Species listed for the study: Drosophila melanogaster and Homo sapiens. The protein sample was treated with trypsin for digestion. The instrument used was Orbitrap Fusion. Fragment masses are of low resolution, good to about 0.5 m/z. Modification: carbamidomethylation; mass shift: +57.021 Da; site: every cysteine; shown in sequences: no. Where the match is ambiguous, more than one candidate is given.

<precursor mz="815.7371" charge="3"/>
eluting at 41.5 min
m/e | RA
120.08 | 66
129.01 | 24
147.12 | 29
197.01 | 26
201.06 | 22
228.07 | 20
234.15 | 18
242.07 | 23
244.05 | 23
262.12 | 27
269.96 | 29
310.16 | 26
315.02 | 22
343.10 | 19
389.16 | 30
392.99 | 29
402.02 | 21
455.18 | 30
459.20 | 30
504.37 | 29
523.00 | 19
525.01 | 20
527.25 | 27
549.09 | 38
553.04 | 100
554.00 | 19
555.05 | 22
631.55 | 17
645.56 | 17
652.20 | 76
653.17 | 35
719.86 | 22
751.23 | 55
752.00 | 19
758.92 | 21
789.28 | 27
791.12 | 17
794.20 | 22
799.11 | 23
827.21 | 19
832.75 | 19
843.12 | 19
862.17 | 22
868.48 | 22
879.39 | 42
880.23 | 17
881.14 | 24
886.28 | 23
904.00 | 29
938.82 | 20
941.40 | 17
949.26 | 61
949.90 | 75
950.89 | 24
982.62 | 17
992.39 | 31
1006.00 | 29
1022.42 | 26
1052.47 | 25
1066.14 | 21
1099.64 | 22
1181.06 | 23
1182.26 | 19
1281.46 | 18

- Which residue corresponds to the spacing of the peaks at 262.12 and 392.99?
  The gap comes to 130.87. The residue that fits is methionine (M), residue mass 131.04.

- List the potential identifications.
  SSINFGGIQFLTGMIQVVCMDK, secure, 99%

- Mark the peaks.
  y(4)	553.04
y(5)	652.20
imm F	120.08
y(17)++	949.26
y(6)	751.23
y(7)	879.39
b(5)	549.09
y(5) isotope	653.17
y(8)	992.39
y(3)	392.99
b(3)-H2O	269.96
y(1) or a(2)	147.12
y(2)	262.12
y(18)++	1022.42
y(3)++	197.01
y(1)-H2O	129.01
b(9)-H2O	886.28
y(2)-H2O	244.05
b(4)	402.02
y(4) isotope	554.00
y(11)	1281.46
y(7) isotope	880.23

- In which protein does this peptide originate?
  LD20423p (Dmel\CG9641, Q9VQJ6, Drosophila melanogaster), residues 281 to 302.

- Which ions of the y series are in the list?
  y2, y3, y4, y5, y6, y7, y8, y11, y17 and y18.

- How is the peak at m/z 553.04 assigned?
  It is y(4) at m/z 553.04: the last 4 residues (CMDK), charge 1+.